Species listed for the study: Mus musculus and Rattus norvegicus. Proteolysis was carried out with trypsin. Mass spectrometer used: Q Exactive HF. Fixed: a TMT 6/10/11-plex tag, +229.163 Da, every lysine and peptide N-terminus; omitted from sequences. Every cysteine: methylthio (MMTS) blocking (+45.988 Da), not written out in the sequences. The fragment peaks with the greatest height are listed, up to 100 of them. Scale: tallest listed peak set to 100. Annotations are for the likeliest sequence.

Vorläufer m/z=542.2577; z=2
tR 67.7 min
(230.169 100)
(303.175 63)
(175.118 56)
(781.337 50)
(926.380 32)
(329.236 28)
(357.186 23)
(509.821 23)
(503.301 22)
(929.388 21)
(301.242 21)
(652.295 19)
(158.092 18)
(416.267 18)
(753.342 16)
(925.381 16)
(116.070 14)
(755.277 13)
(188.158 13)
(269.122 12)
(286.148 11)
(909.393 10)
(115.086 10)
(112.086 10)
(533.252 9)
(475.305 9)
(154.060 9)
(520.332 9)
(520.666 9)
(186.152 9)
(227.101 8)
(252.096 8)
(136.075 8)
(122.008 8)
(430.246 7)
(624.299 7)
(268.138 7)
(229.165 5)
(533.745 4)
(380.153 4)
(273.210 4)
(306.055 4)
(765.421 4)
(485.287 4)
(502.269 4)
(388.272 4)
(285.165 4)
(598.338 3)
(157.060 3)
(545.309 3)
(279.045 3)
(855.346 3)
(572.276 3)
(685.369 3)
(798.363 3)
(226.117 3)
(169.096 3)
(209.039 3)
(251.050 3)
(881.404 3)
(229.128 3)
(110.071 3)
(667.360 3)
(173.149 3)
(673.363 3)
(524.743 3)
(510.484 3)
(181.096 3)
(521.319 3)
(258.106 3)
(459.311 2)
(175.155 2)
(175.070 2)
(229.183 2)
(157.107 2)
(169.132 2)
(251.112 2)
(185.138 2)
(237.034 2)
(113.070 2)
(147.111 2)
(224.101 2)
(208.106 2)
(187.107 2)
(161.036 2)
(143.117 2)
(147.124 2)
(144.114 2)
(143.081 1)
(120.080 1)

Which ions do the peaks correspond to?
175.118 [y1 +R], 303.175 [y2 +Q], 755.277 [y6], 329.236 [b1 +V], 416.267 [b2 +S], 503.301 [b3 +S], 652.295 [b4 +C], 781.337 [b5 +E], 909.393 [b6 +Q], 157.107 [y1-H2O], 158.092 [y1-NH3], 285.165 [y2-H2O], 286.148 [y2-NH3], 485.287 [b3-H2O], 301.242 [a1], 388.272 [a2], 475.305 [a3], 624.299 [a4], 753.342 [a5], 881.404 [a6], 533.252 [precursor-H2O^2+], 533.745 [precursor-NH3^2+], 157.060 [internal-SS-H2O], 175.070 [internal-SS], 209.039 [internal-SC-CO], 237.034 [internal-SC], 251.050 [internal-CE-CO], 258.106 [internal-EQ], 279.045 [internal-CE], 112.086 [Imm-R-NH3], 230.169 [whole tag]

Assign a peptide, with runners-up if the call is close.
VSSCEQR
Probability: 0.95

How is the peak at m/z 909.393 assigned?
At m/z 909.393 the ion is b6, which denotes the first 6 residues (VSSCEQ), charge 1+.

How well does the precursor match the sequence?
The error is -4.0 ppm, given a calculated m/z of 542.2599.